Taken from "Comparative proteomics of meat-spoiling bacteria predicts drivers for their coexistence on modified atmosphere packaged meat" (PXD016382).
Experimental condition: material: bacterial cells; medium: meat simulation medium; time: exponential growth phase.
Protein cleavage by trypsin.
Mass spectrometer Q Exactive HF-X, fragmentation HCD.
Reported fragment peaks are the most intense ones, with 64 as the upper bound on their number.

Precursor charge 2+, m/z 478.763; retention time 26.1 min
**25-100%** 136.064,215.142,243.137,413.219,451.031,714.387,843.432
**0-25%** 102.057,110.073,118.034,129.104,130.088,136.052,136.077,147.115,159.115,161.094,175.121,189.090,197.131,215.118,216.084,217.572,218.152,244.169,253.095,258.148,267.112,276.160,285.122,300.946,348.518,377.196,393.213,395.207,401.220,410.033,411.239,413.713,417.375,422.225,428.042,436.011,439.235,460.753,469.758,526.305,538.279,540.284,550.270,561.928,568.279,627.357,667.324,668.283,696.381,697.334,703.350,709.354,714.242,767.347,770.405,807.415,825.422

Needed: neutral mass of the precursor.
955.511 Da. Working: subtract the proton mass 1.00728 from the m/z, then multiply by 2.

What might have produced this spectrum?
IESTIHEK
Reliability: very strong
Alternatives: none

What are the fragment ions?
147.115: y1; 276.160: y2; 413.219: y3; 526.305: y4; 627.357: y5; 714.387: y6; 843.432: y7; 243.137: b2; 129.104: y1-H2O; 130.088: y1-NH3; 258.148: y2-H2O; 395.207: y3-H2O; 696.381: y6-H2O; 825.422: y7-H2O; 215.142: a2; 469.758: precursor-H2O++; 161.094: int. ST-CO; 189.090: int. ST; 267.112: int. HE; 439.235: int. STIH; 102.057: imm(E); 110.073: imm(H)

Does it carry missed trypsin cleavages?
It has none.

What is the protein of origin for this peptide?
Acetyl-coenzyme A carboxylase carboxyl transferase subunit beta (accD, A0AB35FXW8, Leuconostoc gelidum), residues 230 to 237; it is shared, with other genes numbering 1.